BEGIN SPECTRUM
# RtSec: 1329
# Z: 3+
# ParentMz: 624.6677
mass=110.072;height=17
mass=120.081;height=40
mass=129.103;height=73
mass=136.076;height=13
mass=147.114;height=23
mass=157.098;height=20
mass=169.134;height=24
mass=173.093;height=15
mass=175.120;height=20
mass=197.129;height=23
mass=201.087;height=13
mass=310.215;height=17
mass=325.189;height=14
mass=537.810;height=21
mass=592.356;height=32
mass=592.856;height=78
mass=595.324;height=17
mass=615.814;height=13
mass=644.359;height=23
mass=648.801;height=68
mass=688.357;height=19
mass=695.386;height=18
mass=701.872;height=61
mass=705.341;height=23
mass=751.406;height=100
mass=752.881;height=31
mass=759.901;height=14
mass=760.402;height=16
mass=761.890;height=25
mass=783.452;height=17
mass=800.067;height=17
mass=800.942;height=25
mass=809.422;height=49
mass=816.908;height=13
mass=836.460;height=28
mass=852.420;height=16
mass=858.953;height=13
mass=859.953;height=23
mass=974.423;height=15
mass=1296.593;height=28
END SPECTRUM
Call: EAAVVDESAVEAELKRR
Certainty: 0.90
Mods: none
Molecular formula: C78H134N24O29
Monoisotopic mass: 1870.9749 Da
Share of listed intensity explained: 26%
Cleavages seen: 6 of 16
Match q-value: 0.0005
Organism: Acididesulfobacillus acetoxydans
Precursor neutral mass: 1870.981 Da
Order not shown by the fragments: E1-A2, E7-R16
Annotation: 751.406 [y13^2] | 701.872 [y12^2] | 836.460 [y15^2] | 800.942 [y14^2] | 644.359 [y11^2] | 175.120 [y1] | 173.093 [a2] | 201.087 [b2]

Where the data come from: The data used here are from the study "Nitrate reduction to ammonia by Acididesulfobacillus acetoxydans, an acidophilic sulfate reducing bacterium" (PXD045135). Material from Acididesulfobacillus acetoxydans was analysed. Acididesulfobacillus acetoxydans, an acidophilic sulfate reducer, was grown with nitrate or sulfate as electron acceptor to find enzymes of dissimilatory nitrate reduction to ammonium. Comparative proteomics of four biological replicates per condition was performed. Sample conditions: strain: DSM 29876; material: cells; medium: anoxic basal medium with glycerol and yeast extract; time: mid-exponential phase; treatment: sulfate as electron acceptor (20 mM sulfate). Peptides were produced with trypsin as the protease. Instrument: Orbitrap Exploris 480 (fragmentation by HCD).